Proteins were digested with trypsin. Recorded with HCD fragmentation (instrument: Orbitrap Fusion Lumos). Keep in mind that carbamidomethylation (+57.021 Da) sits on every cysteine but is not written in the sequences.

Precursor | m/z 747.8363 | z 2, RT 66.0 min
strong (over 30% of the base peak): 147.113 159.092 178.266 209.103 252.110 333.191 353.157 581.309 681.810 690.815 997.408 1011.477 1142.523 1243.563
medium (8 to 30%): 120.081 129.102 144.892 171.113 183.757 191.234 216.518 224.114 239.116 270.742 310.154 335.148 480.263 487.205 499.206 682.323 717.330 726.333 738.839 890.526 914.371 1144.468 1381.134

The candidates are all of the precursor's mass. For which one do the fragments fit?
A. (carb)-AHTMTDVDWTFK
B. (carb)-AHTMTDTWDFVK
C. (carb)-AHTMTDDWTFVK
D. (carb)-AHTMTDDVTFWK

(carb)-AHTMTDDVTFWK, labeled D.

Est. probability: 0.85
Peak labels: imm. F = 120.081, y(1)-H2O = 129.102, y(1) = 147.113, imm. W = 159.092, a(2) = 224.114, internal HT = 239.116, b(2) = 252.110, y(2) = 333.191, b(3)-H2O = 335.148, b(3) = 353.157, y(3) = 480.263, b(9)-H2O^2 = 499.206, y(4) = 581.309, y(11)-H2O^2 = 681.810, y(11)^2 = 690.815, p-H2O^2 = 738.839, b(8) = 914.371, b(9)-H2O = 997.408, y(8) = 1011.477, y(9) = 1142.523, b(10)-H2O = 1144.468, y(10) = 1243.563